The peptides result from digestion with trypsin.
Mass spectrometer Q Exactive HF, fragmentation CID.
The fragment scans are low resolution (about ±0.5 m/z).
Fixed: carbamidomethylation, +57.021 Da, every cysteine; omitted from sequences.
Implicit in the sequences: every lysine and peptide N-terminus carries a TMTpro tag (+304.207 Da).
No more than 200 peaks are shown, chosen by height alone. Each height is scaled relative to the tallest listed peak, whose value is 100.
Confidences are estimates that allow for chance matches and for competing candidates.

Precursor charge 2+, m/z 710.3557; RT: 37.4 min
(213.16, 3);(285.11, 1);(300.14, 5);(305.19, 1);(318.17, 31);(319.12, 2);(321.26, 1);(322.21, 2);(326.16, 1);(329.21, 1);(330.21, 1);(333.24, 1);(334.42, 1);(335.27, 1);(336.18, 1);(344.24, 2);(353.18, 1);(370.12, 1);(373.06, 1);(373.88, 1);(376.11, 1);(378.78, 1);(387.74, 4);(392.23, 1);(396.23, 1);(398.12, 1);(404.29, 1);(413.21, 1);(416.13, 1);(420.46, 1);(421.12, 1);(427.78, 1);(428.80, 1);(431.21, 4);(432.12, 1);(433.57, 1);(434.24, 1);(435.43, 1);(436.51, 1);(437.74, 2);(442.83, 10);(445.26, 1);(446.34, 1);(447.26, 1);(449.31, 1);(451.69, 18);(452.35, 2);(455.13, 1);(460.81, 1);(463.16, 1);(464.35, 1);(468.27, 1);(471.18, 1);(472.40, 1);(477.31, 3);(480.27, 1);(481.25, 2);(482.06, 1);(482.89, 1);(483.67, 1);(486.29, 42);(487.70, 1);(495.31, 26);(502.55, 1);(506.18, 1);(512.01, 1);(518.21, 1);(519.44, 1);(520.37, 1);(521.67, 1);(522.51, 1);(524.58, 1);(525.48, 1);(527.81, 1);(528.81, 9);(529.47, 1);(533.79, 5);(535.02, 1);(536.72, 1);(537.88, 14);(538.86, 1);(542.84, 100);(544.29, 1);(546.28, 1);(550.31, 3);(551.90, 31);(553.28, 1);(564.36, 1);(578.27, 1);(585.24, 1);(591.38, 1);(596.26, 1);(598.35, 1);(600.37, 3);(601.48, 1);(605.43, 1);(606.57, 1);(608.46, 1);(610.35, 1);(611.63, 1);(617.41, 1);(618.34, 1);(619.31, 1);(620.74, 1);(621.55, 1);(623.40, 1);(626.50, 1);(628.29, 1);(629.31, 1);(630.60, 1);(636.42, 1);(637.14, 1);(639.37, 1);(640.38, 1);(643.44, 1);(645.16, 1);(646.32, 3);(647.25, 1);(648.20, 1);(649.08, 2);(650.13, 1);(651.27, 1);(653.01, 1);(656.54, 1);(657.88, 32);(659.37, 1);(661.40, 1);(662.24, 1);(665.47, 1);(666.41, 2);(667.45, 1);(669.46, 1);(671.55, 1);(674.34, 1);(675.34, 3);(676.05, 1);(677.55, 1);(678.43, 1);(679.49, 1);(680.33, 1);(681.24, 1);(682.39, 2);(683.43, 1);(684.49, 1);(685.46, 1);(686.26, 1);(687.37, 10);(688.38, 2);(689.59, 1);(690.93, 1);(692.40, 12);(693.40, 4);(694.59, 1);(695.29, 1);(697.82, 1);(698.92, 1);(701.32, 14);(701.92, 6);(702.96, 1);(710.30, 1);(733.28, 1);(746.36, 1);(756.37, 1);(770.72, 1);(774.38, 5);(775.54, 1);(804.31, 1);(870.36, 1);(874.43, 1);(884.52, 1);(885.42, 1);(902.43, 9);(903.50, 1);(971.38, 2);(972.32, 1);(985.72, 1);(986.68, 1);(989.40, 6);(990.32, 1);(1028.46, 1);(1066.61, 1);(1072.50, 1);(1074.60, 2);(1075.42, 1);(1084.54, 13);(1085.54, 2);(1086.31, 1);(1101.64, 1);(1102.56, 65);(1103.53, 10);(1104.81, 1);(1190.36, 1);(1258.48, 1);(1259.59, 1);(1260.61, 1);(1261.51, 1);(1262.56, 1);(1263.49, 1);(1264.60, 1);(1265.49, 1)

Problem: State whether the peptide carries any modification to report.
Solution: No.

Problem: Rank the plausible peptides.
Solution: {"SGTHSQSLPDS": 0.99}

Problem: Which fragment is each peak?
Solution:
300.14	y3-18
318.17	y3
387.74	b5(2+)
442.83	b6-18(2+)
451.69	b6(2+)
477.31	y9-18(2+)
486.29	y9(2+)
495.31	b7(2+)
542.84	b8-18(2+)
550.31	b3
551.90	b8(2+)
600.37	b9(2+)
646.32	y6
647.25	y6+i
657.88	b10(2+)
687.37	b4
688.38	b4+i
701.32	precursor-18(2+)
774.38	b5
775.54	b5+i
902.43	b6
903.50	b6+i
989.40	b7
990.32	b7+i
1084.54	b8-18
1102.56	b8
1103.53	b8+i

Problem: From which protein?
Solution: Mediator of RNA polymerase II transcription subunit 21 (MED21, Q13503), residues 134 to 144.

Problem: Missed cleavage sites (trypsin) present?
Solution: None present.

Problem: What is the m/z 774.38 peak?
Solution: m/z 774.38 is identified as b5, representing the first 5 residues (SGTHS), charge 1+.

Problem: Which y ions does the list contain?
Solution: y3, y6 and y9.